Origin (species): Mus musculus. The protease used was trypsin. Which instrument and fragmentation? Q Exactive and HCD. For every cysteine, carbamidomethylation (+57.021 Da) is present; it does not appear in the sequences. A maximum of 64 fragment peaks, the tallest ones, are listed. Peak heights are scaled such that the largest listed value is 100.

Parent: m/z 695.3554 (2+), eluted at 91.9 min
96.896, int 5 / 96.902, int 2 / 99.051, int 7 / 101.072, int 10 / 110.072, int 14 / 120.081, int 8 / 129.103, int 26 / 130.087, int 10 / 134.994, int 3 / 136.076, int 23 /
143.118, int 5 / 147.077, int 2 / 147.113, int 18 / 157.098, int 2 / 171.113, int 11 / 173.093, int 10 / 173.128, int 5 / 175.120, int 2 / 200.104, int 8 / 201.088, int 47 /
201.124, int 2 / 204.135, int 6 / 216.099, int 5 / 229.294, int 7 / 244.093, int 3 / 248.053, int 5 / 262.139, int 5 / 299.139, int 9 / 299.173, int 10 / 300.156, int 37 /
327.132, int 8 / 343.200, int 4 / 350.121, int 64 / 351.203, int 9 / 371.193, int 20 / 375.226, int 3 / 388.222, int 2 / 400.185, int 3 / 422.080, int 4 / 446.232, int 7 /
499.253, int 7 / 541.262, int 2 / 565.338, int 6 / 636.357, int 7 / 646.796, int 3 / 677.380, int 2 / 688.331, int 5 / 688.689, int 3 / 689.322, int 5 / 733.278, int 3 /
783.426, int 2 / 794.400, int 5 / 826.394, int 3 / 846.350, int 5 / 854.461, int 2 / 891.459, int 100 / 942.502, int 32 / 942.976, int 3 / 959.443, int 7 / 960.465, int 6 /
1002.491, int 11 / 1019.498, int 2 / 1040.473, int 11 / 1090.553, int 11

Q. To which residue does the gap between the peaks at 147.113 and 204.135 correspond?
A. Gap: 57.022 | Match: glycine (G) | Residue mass: 57.021

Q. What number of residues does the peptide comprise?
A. Residues: 14.

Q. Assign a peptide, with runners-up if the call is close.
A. AQ[+0.9840]VAQPGGDTIFGK (almost certain, 99%)

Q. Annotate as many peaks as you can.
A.
891.46: y9
201.09: b2
300.16: b3
129.10: y1-H2O
371.19: b4
147.11: y1
1002.49: y10-NH3
1090.55: y11
171.11: internal VA
130.09: y1-NH3
101.07: imm. Q
299.17: internal VAQ
173.09: a2
351.20: y3
120.08: imm. F
200.10: internal AQ
327.13: internal PGGD
446.23: y9 2+
499.25: b5
204.14: y2
565.34: y5
143.12: internal VA-CO
794.40: y8
343.20: a4
541.26: internal PGGDTI

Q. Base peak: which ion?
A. The identity of the m/z 891.459 peak is y9: the last 9 residues (PGGDTIFGK), charge 1+.